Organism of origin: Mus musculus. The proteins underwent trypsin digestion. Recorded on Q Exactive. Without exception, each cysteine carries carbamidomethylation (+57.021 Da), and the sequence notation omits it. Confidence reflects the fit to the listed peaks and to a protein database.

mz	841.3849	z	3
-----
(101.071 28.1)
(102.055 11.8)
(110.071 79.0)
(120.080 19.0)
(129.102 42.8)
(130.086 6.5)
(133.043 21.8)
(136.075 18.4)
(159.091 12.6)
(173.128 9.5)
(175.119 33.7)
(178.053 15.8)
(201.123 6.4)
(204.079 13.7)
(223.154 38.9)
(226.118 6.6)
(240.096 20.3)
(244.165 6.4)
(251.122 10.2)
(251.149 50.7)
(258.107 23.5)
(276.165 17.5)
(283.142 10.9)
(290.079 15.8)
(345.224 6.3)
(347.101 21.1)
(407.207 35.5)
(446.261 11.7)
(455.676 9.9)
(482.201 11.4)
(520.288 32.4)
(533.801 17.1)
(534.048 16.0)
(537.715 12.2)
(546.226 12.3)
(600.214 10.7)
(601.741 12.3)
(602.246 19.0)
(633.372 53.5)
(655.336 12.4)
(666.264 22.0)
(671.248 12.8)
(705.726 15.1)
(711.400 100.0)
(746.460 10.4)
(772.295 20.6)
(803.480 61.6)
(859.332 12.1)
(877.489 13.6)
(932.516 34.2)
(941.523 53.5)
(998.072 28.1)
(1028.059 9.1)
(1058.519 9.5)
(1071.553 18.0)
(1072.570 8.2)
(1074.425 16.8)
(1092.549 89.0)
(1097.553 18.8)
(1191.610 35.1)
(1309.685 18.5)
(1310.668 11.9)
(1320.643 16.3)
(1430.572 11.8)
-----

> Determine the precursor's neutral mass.
That works out to 2521.133 Da: (m/z − 1.00728) × 3.

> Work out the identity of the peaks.
- Imm-Q, 101.071
- Imm-E, 102.055
- Imm-H, 110.071
- a1, 133.043
- y1, 175.119
- a2, 204.079
- int QE-H2O, 240.096
- int QE, 258.107
- y2, 276.165
- int CE, 290.079
- int CEG, 347.101
- y3, 407.207
- y4, 520.288
- b11++, 537.715
- b6, 600.214
- b12++, 601.741
- y5, 633.372
- b13++, 666.264
- b7, 671.248
- y6, 746.460
- b8, 772.295
- y7, 803.480
- b9, 859.332
- y8, 932.516
- b11, 1074.425
- y9, 1092.549
- y10, 1191.610
- y11, 1320.643
- b14, 1430.572

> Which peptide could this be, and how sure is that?
CAGSHSATSSQQEVCEGILLMTR
Confidence: 99%